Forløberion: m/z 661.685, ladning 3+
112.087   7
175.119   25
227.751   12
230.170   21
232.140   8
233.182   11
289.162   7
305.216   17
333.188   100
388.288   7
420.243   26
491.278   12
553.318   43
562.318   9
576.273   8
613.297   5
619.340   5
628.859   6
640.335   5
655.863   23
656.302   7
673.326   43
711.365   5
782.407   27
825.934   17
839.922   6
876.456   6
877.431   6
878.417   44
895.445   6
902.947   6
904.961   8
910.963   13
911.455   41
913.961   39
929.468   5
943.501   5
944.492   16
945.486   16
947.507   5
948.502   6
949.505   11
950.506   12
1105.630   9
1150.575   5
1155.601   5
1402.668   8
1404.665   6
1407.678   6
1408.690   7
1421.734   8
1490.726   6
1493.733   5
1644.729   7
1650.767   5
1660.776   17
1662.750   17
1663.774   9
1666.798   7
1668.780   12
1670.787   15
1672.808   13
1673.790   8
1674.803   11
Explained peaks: 175.119 (y1) | 232.140 (y2) | 333.188 (y3) | 576.273 (y6) | 673.326 (y7) | 1105.630 (y8) | 553.318 (y8²⁺) | 1421.734 (y12) | 711.365 (y12²⁺) | 782.407 (y14²⁺) | 420.243 (b1) | 491.278 (b2) | 562.318 (b3) | 619.340 (b4) | 878.417 (b7) | 655.863 (b8²⁺) | 825.934 (b12²⁺) | 876.456 (b13²⁺) | 904.961 (b14²⁺) | 656.302 (y7-NH3) | 112.087 (R-NH3 immonium) | 305.216 (tag ion)
Peptide: [+304.2071]-DAAGSGDK[+304.2071]PGADTGR, 99%
Modifications: a TMTpro tag on the N-terminus and a TMTpro tag on K8; Calculated monoisotopic mass: 1982.0314 Da; Intensity explained: 51%; Species: Homo sapiens; Residues whose order the peaks leave open: S5-D7, G10-D12

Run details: The sample is from Homo sapiens. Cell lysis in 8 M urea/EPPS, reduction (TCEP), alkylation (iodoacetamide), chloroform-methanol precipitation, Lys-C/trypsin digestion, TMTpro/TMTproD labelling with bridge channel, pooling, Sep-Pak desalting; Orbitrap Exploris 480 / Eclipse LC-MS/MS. Digestion: trypsin. Precursor fragmentation: HCD.